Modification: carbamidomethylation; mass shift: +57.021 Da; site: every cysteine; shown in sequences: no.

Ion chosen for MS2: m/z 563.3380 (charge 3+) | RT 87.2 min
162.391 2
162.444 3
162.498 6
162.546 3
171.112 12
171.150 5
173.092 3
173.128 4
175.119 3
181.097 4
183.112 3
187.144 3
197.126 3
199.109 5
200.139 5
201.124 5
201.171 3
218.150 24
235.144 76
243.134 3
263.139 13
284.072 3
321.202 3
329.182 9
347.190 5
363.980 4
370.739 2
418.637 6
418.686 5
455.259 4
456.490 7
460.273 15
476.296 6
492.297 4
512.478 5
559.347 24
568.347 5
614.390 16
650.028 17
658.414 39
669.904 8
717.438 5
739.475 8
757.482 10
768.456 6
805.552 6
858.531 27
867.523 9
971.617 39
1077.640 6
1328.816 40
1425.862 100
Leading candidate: YVPTAGKLTVVVLEAK
Chance of being right: 99%
Alternative assignments: none
Elemental formula: C79H134N18O22
Monoisotopic mass: 1686.9920 Da
Intensity explained: 78%
Precursor neutral mass: 1686.992 Da
Labelled peaks:
m/z 1425.86: y14
m/z 235.14: a2
m/z 1328.82: y13
m/z 971.62: y9
m/z 658.41: y6
m/z 858.53: y8
m/z 559.35: y5
m/z 218.15: y2
m/z 614.39: y12²⁺
m/z 460.27: y4
m/z 263.14: b2
m/z 171.11: internal PT-CO
m/z 757.48: y7
m/z 329.18: y3-H2O
m/z 739.48: y7-H2O
m/z 199.11: internal PT
m/z 347.19: y3
m/z 200.14: y2-H2O
m/z 568.35: internal PTAGKL
m/z 201.12: y2-NH3
m/z 455.26: internal PTAGK
m/z 181.10: internal PT-H2O
m/z 243.13: internal LE
m/z 321.20: y6-NH3²⁺
m/z 173.09: internal TA

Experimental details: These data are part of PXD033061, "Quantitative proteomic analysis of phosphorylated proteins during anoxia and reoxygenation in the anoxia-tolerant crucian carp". Organism: Carassius carassius. Sample conditions: material: brain; extract: phosphopeptides (TiO2 enrichment). Digested with trypsin. Instrument for these spectra: Q Exactive.